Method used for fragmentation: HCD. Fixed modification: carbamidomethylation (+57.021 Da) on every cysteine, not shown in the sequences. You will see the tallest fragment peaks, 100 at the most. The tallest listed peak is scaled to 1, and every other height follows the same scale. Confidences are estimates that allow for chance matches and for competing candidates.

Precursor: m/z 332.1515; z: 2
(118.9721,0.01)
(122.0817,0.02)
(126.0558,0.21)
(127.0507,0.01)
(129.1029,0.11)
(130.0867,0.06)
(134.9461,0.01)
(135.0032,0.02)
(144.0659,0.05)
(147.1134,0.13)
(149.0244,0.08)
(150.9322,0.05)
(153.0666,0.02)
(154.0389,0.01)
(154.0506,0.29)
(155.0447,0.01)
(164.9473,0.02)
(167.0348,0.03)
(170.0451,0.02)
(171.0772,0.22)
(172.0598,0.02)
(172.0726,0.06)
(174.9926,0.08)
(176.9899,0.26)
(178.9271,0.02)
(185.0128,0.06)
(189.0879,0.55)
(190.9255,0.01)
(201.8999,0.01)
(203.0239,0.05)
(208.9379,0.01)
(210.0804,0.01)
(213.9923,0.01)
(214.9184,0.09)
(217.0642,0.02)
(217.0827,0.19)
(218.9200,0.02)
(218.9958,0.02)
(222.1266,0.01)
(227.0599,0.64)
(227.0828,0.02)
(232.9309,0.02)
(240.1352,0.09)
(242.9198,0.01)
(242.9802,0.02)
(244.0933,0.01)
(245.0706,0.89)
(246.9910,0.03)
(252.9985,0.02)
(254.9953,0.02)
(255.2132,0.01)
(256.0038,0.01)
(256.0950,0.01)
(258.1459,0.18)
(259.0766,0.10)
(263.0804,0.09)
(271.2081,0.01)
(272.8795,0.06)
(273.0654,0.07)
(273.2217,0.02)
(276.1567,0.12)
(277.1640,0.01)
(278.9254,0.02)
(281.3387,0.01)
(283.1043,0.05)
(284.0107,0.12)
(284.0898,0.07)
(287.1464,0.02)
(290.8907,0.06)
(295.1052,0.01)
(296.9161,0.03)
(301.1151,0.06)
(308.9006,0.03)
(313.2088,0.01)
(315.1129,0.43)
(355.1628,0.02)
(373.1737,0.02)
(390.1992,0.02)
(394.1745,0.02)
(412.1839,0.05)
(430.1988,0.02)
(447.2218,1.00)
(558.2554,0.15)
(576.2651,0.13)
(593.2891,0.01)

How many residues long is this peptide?
6 residues in total.

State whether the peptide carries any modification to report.
Modifications to report: none.

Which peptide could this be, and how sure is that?
SEGNEK - 99%

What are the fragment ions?
y1: 147.1134
y2: 276.1567
y3: 390.1992
y4: 447.2218
y5: 576.2651
b2: 217.0827
y1-H2O: 129.1029
y1-NH3: 130.0867
y2-H2O: 258.1459
y3-NH3: 373.1737
y4-NH3: 430.1988
y5-H2O: 558.2554
b3-H2O: 256.0950
a2: 189.0879
internal-EGN-H2O: 283.1043
internal-EGN: 301.1151

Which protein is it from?
DNA polymerase zeta catalytic subunit (REV3L, O60673), residues 721 to 726 (shared; other genes: 1).

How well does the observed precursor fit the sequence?
Error in ppm: +2.0 (calculated m/z 332.1508).

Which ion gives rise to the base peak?
m/z 447.2218 = y4; the last 4 residues (GNEK), charge 1+.

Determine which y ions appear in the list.
y1, y2, y3, y4 and y5.